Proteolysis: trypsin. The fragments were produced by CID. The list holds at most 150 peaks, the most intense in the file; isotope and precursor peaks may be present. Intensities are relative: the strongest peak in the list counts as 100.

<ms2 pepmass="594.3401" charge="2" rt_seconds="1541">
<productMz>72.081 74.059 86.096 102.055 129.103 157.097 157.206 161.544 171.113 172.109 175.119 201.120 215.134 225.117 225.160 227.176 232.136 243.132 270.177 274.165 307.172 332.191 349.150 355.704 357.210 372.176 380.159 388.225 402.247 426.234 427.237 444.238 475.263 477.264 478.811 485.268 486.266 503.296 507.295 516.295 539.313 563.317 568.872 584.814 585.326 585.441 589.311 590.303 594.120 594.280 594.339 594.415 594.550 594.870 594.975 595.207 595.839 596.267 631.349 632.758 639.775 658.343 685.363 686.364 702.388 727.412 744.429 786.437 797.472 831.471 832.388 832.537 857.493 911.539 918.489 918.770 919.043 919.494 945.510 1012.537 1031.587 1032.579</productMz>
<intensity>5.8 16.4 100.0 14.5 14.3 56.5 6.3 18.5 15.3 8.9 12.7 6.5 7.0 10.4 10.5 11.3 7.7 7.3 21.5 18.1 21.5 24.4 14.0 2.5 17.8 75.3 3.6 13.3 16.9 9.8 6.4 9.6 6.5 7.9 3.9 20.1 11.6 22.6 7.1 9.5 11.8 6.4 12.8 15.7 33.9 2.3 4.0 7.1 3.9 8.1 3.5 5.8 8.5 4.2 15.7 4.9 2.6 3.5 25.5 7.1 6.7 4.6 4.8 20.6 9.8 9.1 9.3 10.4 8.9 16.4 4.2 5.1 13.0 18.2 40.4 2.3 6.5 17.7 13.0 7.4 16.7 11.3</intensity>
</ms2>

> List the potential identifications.
1. (carb)-LISSLQTGIGR	good, 90%

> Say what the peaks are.
74.059 immonium T, 86.096 immonium L/I, 129.103 a1, 157.097 b1, 171.113 GI internal, 175.119 y1, 232.136 y2, 270.177 b2, 307.172 y6-H2O++, 357.210 b3, 402.247 y4, 426.234 b4-H2O, 444.238 b4, 503.296 y5, 507.295 y10-H2O++, 516.295 y10++, 539.313 b5-H2O, 585.326 prec-H2O++, 594.339 prec++, 631.349 y6, 727.412 y7-NH3, 744.429 y7, 786.437 b7, 831.471 y8, 918.489 y9, 919.494 y9 M+1, 1031.587 y10

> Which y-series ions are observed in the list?
y1, y2, y4, y5, y6, y7, y8, y9 and y10.